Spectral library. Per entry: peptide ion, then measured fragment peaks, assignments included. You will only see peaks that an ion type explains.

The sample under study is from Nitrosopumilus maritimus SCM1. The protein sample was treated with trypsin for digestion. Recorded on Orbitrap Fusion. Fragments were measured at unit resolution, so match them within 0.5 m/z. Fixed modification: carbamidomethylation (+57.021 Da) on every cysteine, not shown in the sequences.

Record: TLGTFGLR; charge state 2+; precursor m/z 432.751
- 764.5 (21) y_7 M+1;
- 763.5 (48) y_7;
- 651.4 (359) y_6 M+1;
- 650.5 (999) y_6;
- 632.5 (102) y_6-H2O;
- 594.4 (22) y_5 M+1;
- 593.4 (76) y_5;
- 493.3 (23) y_4 M+1;
- 492.4 (88) y_4;
- 475.4 (34) y_4-NH3;
- 373.3 (27) b_4;
- 345.3 (57) y_3;
- 328.3 (30) y_3-NH3;
- 288.2 (32) y_2;
- 272.2 (23) b_3;
- 215.2 (130) b_2;
- 187.2 (962) a_2;
- 175.2 (67) y_1;
- 158.1 (25) y_1-NH3;
- 120.2 (69) imm(F)
Estimated probability: 99%

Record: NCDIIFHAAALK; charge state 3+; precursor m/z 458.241
- 870.6 (379) y_8;
- 758.5 (440) y_7 M+1;
- 757.5 (956) y_7;
- 610.4 (877) y_6;
- 550.3 (280) y_10^2;
- 492.8 (404) y_9^2;
- 473.4 (765) y_5;
- 435.8 (745) y_8^2;
- 402.4 (326) y_4;
- 379.3 (999) y_7^2;
- 331.3 (213) y_3;
- 305.7 (621) y_6^2;
- 275.2 (271) b_2;
- 260.2 (256) y_2;
- 147.1 (797) y_1;
- 129.2 (985) y_1-H2O;
- 120.1 (988) imm(F)
Estimated probability: 99%

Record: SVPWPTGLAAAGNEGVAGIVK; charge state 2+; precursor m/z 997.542
- 1525.9 (999) y_17 M+1;
- 1524.9 (861) y_17;
- 1506.8 (52) y_17-H2O;
- 1428.8 (111) y_16 M+1;
- 1427.9 (107) y_16;
- 1327.8 (162) y_15 M+1;
- 1326.8 (156) y_15;
- 1270.9 (60) y_14 M+1;
- 1269.8 (99) y_14;
- 1157.7 (255) y_13 M+1;
- 1156.7 (367) y_13;
- 1086.7 (243) y_12 M+1;
- 1085.6 (358) y_12;
- 1015.7 (168) y_11 M+1;
- 1014.7 (301) y_11;
- 944.6 (182) y_10 M+1;
- 943.6 (320) y_10;
- 904.6 (446) y_19^2;
- 886.6 (53) y_9;
- 856.0 (83) y_18^2;
- 763.0 (578) y_17^2;
- 754.5 (91) y_8-H2O;
- 754.0 (59) y_17-H2O^2;
- 643.5 (86) y_7;
- 487.4 (101) y_5;
- 442.3 (51) a_4;
- 416.4 (82) y_4;
- 341.3 (77) y_3-H2O;
- 284.2 (811) b_3;
- 256.2 (480) a_3;
- 246.2 (80) y_2;
- 187.2 (74) b_2
Estimated probability: 99%

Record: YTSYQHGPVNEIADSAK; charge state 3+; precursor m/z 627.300
- 1238.7 (162) y_12 M+1;
- 1237.7 (206) y_12;
- 1101.6 (313) y_11 M+1;
- 1100.6 (491) y_11;
- 1044.6 (109) y_10 M+1;
- 1043.6 (233) y_10;
- 859.0 (418) y_16^2;
- 850.0 (90) y_16-H2O^2;
- 848.5 (149) y_8 M+1;
- 847.5 (291) y_8;
- 808.5 (999) y_15^2;
- 799.4 (94) y_15-H2O^2;
- 764.9 (123) y_14^2;
- 733.4 (173) y_7;
- 674.4 (155) y_13-H2O^2;
- 621.7 (108) p-H2O^3;
- 619.3 (340) y_12^2;
- 605.4 (78) y_6 M+1;
- 604.4 (296) y_6;
- 573.3 (118) y_16^3;
- 550.8 (74) y_11^2;
- 492.3 (117) y_5 M+1;
- 491.3 (357) y_5;
- 334.2 (119) b_3-H2O;
- 305.2 (305) y_3;
- 288.2 (82) y_3-NH3;
- 265.1 (337) b_2;
- 247.1 (118) b_2-H2O;
- 237.1 (847) a_2;
- 147.1 (168) y_1
Estimated probability: 99%